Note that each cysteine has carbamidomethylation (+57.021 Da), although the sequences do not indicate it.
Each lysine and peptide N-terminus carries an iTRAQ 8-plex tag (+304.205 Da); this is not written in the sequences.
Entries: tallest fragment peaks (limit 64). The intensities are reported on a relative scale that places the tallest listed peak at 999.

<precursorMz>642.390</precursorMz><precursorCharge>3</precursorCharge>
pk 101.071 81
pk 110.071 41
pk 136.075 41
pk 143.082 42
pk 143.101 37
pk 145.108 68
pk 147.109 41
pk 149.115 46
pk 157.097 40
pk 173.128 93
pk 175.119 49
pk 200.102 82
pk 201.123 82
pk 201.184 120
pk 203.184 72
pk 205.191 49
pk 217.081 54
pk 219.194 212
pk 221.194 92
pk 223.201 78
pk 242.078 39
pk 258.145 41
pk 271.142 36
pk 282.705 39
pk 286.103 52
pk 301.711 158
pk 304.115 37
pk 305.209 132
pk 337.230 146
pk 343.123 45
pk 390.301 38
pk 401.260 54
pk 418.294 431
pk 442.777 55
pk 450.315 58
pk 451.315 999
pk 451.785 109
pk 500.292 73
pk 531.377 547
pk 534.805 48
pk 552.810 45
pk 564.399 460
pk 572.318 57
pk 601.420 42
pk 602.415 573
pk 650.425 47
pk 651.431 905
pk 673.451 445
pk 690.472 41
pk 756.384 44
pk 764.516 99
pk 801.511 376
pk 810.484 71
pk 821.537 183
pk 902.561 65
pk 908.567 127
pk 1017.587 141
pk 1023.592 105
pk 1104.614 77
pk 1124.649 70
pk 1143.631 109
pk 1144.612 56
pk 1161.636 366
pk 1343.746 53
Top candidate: LIAAQTDSGLSLK
Estimated probability: 0.99
Modifications: only the fixed ones
Calculated mass: 1924.1455 Da
Intensity explained: 76%
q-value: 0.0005
Source protein: Uncharacterized protein (PHATRDRAFT_46281, B7G0P6)
Protein's organism: Phaeodactylum tricornutum
Order not shown by the fragments: none
Assignments: y_1 at 451.315, y_2 at 564.399, y_2(2+) at 282.705, y_3 at 651.431, y_4 at 764.516, y_5 at 821.537, y_6 at 908.567, y_7 at 1023.592, y_8 at 1124.649, b_1 at 418.294, b_2 at 531.377, b_3 at 602.415, b_4 at 673.451, b_5 at 801.511, b_6 at 902.561, b_7 at 1017.587, b_8 at 1104.614, b_9 at 1161.636, b_9-H2O at 1143.631, b_9-NH3 at 1144.612, b_11-H2O at 1343.746, a_1 at 390.301, int. AA at 143.082, int. LS-CO at 173.128, int. AQ at 200.102, int. LS at 201.123, int. TD at 217.081, int. SGL at 258.145, int. TDS-H2O at 286.103, int. TDS at 304.115, imm(Q) at 101.071, tag ion at 305.209

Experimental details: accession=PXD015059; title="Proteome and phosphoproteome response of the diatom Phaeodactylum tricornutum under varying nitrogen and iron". The sample was obtained from Phaeodactylum tricornutum. Trypsin digestion, iTRAQ 8-plex labelling, fractionation, IMAC phosphopeptide enrichment for phospho runs, LC-MS/MS on LTQ Orbitrap Velos or Velos Pro. Sample conditions: material: cells. Protease: trypsin. Spectrometer: LTQ Orbitrap Velos.